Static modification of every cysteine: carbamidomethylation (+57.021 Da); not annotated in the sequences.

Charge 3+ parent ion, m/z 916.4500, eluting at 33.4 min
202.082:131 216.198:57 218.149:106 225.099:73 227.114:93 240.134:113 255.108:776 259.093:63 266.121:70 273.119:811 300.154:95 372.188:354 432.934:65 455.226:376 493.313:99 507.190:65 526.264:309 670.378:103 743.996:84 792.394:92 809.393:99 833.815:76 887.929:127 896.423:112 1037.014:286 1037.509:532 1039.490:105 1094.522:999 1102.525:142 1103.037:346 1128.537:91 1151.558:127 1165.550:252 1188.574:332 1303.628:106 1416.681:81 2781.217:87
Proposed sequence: [Carbamyl]-ASAVTAMGQLSSQGLHAPTSPEHAEAR (strong)
Error: +6.9 ppm
Matched intensity: 75%
Taxon: Homo sapiens
Measured neutral mass: 2746.328 Da
Fragment annotation:
y10	1094.52
b3	273.12
b3-H2O	255.11
y20 2+ isotope	1037.51
b5-H2O	455.23
b4	372.19
y23 2+	1188.57
b6-H2O	526.26
y20 2+	1037.01
y11	1165.55
y21 2+	1102.53
b2	202.08
y17 2+	887.93
b23 2+	1151.56
y8	896.42
y7	809.39
y15-NH3 2+	792.39

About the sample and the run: The sample was obtained from Homo sapiens. Conditions of this sample: material: lung tissue; clinical group: lung squamous cell carcinoma tumor; method: label-free LC-MS/MS, Q Exactive, basic reversed-phase fractionation; fraction: bRPLC fraction 10. Enzyme used for proteolysis: trypsin. Ions fragmented via HCD.